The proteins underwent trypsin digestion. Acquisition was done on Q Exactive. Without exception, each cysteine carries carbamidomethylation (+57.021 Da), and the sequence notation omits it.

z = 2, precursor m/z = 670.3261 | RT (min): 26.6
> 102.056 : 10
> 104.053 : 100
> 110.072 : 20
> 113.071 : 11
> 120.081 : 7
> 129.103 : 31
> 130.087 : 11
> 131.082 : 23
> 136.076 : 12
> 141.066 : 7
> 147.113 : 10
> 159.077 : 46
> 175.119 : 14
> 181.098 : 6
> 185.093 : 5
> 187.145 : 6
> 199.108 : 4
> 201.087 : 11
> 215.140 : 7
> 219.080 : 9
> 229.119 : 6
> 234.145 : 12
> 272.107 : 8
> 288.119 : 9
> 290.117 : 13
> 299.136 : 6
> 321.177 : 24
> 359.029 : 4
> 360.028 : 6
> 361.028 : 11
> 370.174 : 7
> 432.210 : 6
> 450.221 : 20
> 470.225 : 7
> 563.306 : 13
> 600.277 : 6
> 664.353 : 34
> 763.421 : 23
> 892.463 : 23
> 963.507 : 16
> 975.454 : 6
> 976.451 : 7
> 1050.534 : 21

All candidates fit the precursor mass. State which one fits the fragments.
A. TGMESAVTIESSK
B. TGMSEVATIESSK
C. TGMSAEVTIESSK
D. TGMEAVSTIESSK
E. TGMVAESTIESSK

Candidate C. Compare the matched b and y ions: 10 for A, 10 for B, 12 for C, 9 for D and 9 for E.

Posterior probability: 99%
Interpreted peaks: 147.113 (y1), 234.145 (y2), 321.177 (y3), 450.221 (y4), 563.306 (y5), 664.353 (y6), 763.421 (y7), 892.463 (y8), 963.507 (y9), 1050.534 (y10), 159.077 (b2), 290.117 (b3), 129.103 (y1-18), 130.087 (y1-17), 432.210 (y4-18), 141.066 (b2-18), 272.107 (b3-18), 131.082 (a2), 187.145 (internal TI-28), 201.087 (internal AE), 215.140 (internal TI), 219.080 (internal MS), 229.119 (internal EV), 288.119 (internal SAE), 102.056 (immonium E), 104.053 (immonium M)